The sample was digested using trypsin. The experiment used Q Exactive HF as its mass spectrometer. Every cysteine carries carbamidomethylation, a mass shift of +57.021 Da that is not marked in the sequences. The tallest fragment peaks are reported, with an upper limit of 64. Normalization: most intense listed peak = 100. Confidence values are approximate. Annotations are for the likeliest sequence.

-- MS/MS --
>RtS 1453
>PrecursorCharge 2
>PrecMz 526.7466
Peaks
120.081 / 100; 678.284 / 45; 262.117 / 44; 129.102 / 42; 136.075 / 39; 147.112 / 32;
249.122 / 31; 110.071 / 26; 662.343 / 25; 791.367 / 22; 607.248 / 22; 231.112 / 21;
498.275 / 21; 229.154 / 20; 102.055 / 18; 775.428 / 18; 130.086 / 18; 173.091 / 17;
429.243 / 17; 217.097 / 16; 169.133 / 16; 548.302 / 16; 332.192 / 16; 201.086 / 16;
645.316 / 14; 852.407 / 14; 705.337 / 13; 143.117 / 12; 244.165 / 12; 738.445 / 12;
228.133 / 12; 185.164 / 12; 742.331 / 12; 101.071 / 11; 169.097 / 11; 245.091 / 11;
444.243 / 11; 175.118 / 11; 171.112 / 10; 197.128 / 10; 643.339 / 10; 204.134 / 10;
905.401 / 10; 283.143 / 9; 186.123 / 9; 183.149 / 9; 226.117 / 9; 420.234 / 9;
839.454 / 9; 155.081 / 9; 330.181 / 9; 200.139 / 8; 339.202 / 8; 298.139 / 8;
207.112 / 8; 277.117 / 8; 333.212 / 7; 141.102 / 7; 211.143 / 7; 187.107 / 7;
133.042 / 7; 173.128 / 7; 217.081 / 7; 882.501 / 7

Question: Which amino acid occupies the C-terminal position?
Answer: K, lysine.

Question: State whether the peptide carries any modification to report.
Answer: No modification to report.

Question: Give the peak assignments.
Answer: 120.08 imm F; 129.10 y1-H2O; 130.09 y1-NH3; 133.04 imm C(cam); 147.11 y1; 186.12 y2-H2O; 187.11 y2-NH3; 204.13 y2; 245.09 b2-NH3; 262.12 b2; 332.19 y4; 607.25 y6; 678.28 y7; 791.37 y8

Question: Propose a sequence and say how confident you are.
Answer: FNIACDGAGK [99%]